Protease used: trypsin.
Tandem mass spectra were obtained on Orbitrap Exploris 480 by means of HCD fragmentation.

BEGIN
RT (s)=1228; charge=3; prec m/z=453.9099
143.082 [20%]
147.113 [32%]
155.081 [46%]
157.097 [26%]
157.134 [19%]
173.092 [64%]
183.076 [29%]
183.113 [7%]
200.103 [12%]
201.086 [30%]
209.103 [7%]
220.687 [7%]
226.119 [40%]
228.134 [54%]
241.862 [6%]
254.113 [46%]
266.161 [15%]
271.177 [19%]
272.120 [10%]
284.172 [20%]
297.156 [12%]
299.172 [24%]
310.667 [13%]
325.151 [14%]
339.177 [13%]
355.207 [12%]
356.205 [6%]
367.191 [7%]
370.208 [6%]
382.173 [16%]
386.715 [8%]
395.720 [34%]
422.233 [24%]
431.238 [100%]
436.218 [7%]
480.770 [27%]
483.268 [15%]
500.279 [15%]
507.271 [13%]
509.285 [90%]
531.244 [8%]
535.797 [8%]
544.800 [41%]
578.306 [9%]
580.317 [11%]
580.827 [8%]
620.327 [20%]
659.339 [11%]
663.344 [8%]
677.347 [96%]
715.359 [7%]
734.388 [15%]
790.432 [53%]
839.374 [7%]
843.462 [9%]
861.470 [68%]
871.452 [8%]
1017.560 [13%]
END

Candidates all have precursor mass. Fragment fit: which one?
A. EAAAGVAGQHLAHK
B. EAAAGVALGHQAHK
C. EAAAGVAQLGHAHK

Candidate B, EAAAGVALGHQAHK. Ion matches (b and y): 14 for A, 18 for B and 14 for C.

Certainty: 99%
Peak identities:
143.08  internal AA
147.11  y1
157.10  internal GV
173.09  a2
183.08  b2-H2O
200.10  internal QA
201.09  b2
209.10  internal AH
228.13  internal AGV
254.11  b3-H2O
266.16  y2-H2O
284.17  y2
299.17  internal AAGV
310.67  y5++
325.15  b4-H2O
339.18  y6++
355.21  y3
382.17  b5-H2O
395.72  y7++
431.24  y8++
480.77  y9++
483.27  y4
509.29  y10++
544.80  y11++
580.32  y12++
620.33  y5
677.35  y6
790.43  y7
861.47  y8
1017.56  y10